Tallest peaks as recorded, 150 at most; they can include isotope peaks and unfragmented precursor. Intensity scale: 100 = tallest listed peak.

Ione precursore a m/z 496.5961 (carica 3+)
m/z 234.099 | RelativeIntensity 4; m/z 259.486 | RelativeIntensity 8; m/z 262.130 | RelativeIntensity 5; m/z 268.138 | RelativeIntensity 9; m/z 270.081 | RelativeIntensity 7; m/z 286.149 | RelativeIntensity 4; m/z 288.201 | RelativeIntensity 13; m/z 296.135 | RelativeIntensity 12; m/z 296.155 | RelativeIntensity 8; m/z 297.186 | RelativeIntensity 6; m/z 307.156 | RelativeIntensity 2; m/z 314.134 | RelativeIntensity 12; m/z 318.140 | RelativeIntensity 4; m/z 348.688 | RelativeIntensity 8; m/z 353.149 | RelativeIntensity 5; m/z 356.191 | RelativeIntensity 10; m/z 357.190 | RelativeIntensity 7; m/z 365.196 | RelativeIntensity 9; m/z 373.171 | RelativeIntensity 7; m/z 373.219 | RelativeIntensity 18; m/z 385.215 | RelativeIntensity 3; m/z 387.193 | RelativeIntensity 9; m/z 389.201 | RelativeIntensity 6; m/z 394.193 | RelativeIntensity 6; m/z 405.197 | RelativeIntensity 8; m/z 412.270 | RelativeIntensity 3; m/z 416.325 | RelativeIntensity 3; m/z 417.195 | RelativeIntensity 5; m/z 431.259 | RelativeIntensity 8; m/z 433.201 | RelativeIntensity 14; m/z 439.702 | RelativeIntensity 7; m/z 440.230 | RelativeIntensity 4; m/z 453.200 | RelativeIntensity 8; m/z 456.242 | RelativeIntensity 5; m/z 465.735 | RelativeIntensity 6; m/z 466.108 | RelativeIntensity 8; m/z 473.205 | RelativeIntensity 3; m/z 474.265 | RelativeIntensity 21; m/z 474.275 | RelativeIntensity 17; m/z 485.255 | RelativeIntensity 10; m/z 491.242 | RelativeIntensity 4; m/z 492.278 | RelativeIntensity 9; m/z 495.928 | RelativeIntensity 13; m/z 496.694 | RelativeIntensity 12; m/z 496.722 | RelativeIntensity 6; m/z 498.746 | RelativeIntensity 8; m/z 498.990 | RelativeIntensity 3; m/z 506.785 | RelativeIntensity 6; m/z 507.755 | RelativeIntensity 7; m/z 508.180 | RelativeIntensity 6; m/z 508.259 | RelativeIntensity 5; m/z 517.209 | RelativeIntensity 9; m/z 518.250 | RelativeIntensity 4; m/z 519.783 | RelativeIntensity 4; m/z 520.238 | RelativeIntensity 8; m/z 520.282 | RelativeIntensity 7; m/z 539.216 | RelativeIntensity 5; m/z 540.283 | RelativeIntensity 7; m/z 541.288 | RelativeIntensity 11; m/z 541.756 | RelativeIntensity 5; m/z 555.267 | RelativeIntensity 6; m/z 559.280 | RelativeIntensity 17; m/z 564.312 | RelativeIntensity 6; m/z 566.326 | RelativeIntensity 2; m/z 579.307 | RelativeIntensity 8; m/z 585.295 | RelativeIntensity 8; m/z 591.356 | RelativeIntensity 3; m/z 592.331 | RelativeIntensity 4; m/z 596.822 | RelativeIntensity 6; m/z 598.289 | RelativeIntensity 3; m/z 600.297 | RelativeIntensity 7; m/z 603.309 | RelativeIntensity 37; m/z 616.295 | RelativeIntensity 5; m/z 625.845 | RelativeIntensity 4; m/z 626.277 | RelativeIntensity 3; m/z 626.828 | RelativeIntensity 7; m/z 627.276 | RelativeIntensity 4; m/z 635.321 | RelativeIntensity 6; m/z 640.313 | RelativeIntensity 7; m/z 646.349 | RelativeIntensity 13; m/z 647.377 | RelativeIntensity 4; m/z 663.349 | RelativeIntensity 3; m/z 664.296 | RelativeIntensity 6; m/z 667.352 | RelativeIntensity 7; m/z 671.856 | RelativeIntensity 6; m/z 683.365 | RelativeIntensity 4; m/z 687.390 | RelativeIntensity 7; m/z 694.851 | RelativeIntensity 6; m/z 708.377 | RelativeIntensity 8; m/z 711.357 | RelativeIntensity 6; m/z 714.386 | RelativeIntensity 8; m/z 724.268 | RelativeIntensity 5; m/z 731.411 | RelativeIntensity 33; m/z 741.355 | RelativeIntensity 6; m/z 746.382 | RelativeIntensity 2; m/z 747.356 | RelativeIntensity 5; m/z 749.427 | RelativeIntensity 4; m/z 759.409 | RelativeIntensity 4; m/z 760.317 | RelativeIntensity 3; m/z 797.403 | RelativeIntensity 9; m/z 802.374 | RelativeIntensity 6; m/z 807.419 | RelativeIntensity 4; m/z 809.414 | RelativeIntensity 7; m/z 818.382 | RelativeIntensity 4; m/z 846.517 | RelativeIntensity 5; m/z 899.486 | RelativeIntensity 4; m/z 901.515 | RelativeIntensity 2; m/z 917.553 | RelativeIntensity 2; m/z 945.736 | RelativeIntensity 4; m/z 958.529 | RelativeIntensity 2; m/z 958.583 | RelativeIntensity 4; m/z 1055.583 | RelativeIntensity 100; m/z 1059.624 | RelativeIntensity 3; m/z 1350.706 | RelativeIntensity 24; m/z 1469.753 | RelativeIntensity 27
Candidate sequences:
1. HTGHPGGIKETTPR [near certain]
Modified residues: none
Molecular formula: C63H102N22O20
Matched intensity: 38%
Residues whose order the peaks leave open: T2-G3, G7-I8, T12-R14
Peak assignments:
268.138: a3
296.135: b3
356.191: y3-17
373.219: y3
405.197: a4
433.201: b4
474.265: y4
498.746: b10-18^2+
507.755: b10^2+
508.259: b10^2+ 13C
519.783: y10-17^2+
585.295: y5-18
596.822: y11^2+
600.297: b12-17^2+
603.309: y5
626.277: b7-18
667.352: y13-17^2+
714.386: y6-17
731.411: y6
901.515: y8
958.529: y9
1055.583: y10
1350.706: y13

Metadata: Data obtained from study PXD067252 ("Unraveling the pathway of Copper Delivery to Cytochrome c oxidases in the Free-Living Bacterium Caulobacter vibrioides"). Sample source (organism): Caulobacter vibrioides NA1000. Conditions of this sample: strain: NA1000; material: whole cells. Proteins were subjected to digestion with trypsin. Spectrometer: timsTOF Pro.